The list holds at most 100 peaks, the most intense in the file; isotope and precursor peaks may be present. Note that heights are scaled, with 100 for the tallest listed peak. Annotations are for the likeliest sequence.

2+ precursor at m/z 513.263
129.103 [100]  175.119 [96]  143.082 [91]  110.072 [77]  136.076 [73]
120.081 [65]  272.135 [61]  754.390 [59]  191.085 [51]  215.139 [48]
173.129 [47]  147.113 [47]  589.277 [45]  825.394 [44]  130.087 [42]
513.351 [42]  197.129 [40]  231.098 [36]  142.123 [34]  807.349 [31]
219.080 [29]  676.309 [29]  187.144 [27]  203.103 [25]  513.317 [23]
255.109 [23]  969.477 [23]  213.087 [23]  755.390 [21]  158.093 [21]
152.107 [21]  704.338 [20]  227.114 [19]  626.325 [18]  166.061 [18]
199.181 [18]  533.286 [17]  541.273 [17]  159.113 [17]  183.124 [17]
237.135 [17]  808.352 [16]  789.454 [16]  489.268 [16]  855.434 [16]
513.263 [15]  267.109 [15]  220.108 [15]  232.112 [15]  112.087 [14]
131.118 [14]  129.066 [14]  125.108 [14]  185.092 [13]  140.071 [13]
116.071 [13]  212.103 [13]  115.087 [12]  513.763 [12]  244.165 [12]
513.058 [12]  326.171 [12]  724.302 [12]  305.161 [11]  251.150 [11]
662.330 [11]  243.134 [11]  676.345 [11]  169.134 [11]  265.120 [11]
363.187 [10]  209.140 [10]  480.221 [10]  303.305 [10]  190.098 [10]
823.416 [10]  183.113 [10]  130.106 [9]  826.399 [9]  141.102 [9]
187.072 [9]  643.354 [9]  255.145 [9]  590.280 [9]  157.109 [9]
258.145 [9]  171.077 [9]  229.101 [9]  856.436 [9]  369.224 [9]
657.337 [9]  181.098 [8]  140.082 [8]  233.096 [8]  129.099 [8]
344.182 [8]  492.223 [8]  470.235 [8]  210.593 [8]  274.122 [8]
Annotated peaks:
175.12 y1+
657.34 y5+
754.39 y6+
272.14 b2+
470.24 b4+
541.27 b5+
704.34 b6+
157.11 y1-H2O+
158.09 y1-NH3+
305.16 y2-NH3+
255.11 b2-NH3+
676.35 a6+
513.26 precursor++
112.09 R-NH3 immonium
120.08 F immonium
136.08 Y immonium
513.76 precursor++ isotope
755.39 y6+ isotope
Peptide: RDPTAYFR - near certain
Elemental formula: C46H68N14O13; Matched intensity: 25%; Bond coverage: 6 of 7; Order not shown by the fragments: R1-D2
Likely interfering peptide: LTEIINTQHENVK, charge 3, m/z 513.61; its peaks: y1+ 147.11, b2+ 215.14, b3+ 344.18, y4+ 489.27, y5+ 626.33, y7+ 855.43, y8+ 969.48

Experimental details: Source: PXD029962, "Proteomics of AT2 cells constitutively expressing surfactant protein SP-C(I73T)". Sample species: Mus musculus. Sample details: strain: C57BL/6J; material: isolated lung alveolar type 2 cells; genotype: wild type (WT/CreERT). Enzyme: trypsin. MS2 spectra: HCD, acquired on Q Exactive HF.